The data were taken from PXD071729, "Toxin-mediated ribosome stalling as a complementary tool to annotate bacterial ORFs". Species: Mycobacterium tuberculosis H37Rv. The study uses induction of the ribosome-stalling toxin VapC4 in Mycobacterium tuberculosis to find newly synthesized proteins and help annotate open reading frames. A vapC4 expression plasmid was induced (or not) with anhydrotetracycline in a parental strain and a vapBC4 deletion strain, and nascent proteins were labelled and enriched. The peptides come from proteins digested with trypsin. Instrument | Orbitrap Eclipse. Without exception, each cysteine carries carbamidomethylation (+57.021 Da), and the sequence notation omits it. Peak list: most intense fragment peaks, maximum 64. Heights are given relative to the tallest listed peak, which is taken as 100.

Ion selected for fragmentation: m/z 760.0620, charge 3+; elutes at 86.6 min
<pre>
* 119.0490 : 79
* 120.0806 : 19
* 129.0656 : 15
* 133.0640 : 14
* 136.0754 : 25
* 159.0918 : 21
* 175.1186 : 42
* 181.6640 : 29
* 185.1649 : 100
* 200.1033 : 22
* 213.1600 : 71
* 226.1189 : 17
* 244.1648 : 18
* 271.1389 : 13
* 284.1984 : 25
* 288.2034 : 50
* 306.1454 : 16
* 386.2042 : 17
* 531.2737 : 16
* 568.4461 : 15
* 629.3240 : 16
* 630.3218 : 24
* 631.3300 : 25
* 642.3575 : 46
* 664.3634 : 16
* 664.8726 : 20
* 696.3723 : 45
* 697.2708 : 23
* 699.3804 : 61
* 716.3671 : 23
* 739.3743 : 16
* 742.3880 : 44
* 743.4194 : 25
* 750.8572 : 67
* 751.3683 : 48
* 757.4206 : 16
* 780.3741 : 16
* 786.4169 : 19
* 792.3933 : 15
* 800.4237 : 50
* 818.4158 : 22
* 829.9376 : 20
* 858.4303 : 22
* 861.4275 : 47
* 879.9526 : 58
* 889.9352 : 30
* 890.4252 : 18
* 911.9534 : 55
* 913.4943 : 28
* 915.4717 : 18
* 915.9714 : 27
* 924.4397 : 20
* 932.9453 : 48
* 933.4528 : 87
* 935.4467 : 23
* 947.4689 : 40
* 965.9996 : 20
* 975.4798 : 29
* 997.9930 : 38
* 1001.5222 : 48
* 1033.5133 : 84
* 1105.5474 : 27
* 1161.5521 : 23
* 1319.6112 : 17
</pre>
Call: IVATATSGADPVIM(+15.99)LTGPTPATR + a sodium ion in place of a proton (+21.982 Da) (site open) (good)
Taxon: Mycobacterium tuberculosis
Ion assignments: y1 at 175.12 | a2 at 185.16 | b2 at 213.16 | b3 at 284.20 | y6 at 642.36 | y7 at 699.38 | y8 at 800.42 | y17 2+ at 861.43 | y18-CH4SO 2+ at 879.95 | y18 2+ at 911.95 | y19-CH4SO 2+ at 915.47 | y19-CH4SO 2+ 13C at 915.97 | y19 2+ at 947.47 | y20-CH4SO 2+ at 966.00 | y20 2+ at 997.99 | y21 2+ at 1033.51 | b12 at 1105.55